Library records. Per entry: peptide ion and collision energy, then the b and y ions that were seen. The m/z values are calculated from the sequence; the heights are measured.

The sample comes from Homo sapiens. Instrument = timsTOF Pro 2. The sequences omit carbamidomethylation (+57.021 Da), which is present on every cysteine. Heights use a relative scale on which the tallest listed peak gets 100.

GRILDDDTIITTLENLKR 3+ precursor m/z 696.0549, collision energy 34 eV
278.166[100] b(5)²⁺ | 873.515[92] y(7) | 443.717[85] b(8)²⁺ | 974.563[56] y(8) | 265.674[50] y(4)²⁺ | 530.341[50] y(4) | 772.468[49] y(6) | 999.511[49] b(9) |
886.427[48] b(8) | 544.327[45] y(9)²⁺ | 600.869[45] y(10)²⁺ | 1112.595[37] b(10) | 1200.731[37] y(10) | 487.785[36] y(8)²⁺ | 1314.690[33] b(12) | 555.325[27] b(5) |
386.737[25] y(6)²⁺ | 785.379[25] b(7) | 556.801[23] b(10)²⁺ | 659.383[22] y(5) | 500.259[21] b(9)²⁺ | 1556.817[21] b(14) | 437.261[20] y(7)²⁺ | 607.325[19] b(11)²⁺ |
1087.647[12] y(9) | 440.298[10] b(4) | 1213.642[9] b(11)

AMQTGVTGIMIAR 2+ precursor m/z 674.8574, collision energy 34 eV
1146.630[100] y(11) | 660.386[84] y(6) | 331.143[77] b(3) | 489.213[21] b(5) | 1018.571[20] y(10) | 761.434[18] y(7) | 917.524[18] y(9)

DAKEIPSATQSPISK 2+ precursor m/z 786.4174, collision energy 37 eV
557.293[100] b(5) | 654.346[65] b(6) | 1015.542[64] y(10) | 1128.553[56] b(11) | 918.489[54] y(9) | 531.314[49] y(5) | 444.209[47] b(4) | 1257.668[35] y(12) |
444.282[32] y(4) | 315.166[27] b(3) | 1425.722[24] b(14) | 1128.626[14] y(11) | 812.415[13] b(8) | 659.372[12] y(6)

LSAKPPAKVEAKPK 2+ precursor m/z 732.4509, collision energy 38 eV
1064.646[100] y(10) | 671.409[46] y(6) | 1220.736[39] b(12) | 892.561[36] b(9) | 1092.641[26] b(11) | 443.298[23] y(4) | 497.308[21] b(5) | 793.493[20] b(8) |
244.166[13] y(2) | 372.261[11] y(3) | 665.398[10] b(7) | 400.255[9] b(4) | 799.504[9] y(7) | 967.594[9] y(9) | 1021.604[9] b(10)

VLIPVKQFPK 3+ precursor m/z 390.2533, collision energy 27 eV
422.258[100] y(7)²⁺ | 647.388[82] y(5) | 519.293[48] y(4) | 244.166[43] y(2) | 324.197[39] y(5)²⁺ | 746.456[33] y(6) | 843.509[16] y(7) | 391.234[15] y(3)

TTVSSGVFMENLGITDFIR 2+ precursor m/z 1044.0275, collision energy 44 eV
651.346[100] y(5) | 550.298[80] y(4) | 1308.662[61] y(11) | 1455.730[59] y(12) | 632.325[54] b(7) | 1177.621[33] y(10) | 1039.476[28] b(10) | 821.452[24] y(7) |
1048.579[24] y(9) | 934.536[22] y(8)

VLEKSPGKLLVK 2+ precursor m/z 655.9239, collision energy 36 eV
213.160[100] b(2) | 472.349[83] y(4) | 557.329[53] b(5) | 952.583[48] b(9) | 359.265[44] y(3) | 1098.688[42] y(10) | 657.466[41] y(6) | 1164.735[41] b(11) |
969.646[38] y(9) | 754.519[36] y(7) | 841.551[36] y(8) | 1211.772[33] y(11) | 470.297[17] b(4)